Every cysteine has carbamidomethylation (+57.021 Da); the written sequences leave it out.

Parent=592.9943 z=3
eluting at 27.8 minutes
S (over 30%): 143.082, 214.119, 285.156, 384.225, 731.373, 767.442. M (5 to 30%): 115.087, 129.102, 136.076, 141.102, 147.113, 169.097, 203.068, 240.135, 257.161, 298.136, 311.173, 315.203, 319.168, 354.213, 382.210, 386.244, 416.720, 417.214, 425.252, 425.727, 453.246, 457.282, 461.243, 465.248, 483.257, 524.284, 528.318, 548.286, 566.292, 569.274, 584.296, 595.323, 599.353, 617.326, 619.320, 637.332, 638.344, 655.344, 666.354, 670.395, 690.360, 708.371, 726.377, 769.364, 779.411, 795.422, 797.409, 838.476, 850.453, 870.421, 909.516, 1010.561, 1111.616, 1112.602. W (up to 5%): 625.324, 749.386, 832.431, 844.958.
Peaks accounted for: 147.113 = y1 +K | 315.203 = y3 +PA | 386.244 = y4 +A | 457.282 = y5 +A | 528.318 = y6 +A | 599.353 = y7 +A | 670.395 = y8 +A | 767.442 = y9 +P | 384.225 = y9^2+ | 838.476 = y10 +A | 909.516 = y11 +A | 1010.561 = y12 +T | 1111.616 = y13 +T | 143.082 = b2 +AA | 214.119 = b3 +A | 285.156 = b4 +A | 382.210 = b5 +P | 453.246 = b6 +A | 524.284 = b7 +A | 595.323 = b8 +A | 666.354 = b9 +A | 129.102 = y1-H2O | 844.958 = y21-NH3^2+ | 850.453 = b11-H2O | 115.087 = a2 | 257.161 = a4 | 354.213 = a5 | 425.252 = a6 | 141.102 = AP-CO internal | 169.097 = AP internal | 240.135 = AAP internal | 311.173 = AAAP internal | 483.257 = PAAAAT internal
Top candidate: AAAAPAAAATTAAPAAAAAPAK (confidence 99%)
Mods: none; Chemical formula: C77H129N23O25; Monoisotopic mass: 1775.9530 Da; Bonds covered: 19 of 21; From protein: Large ribosomal subunit protein uL10 (Rplp0, P14869); Protein positions: 276-297; Measured neutral mass: 1775.961 Da; Cleavage: one end was not made by the enzyme; Stretches of unproven order: P20-A21

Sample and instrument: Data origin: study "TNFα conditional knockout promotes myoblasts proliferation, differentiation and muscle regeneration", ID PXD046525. In terms of species, the sample is from Mus musculus. Sample conditions: material: primary myoblasts; genotype: floxed control (Tnf flox); time: 2 days differentiation; extract: nuclear protein fraction. Digested with trypsin. Spectra from Orbitrap Exploris 480, fragmentation method HCD.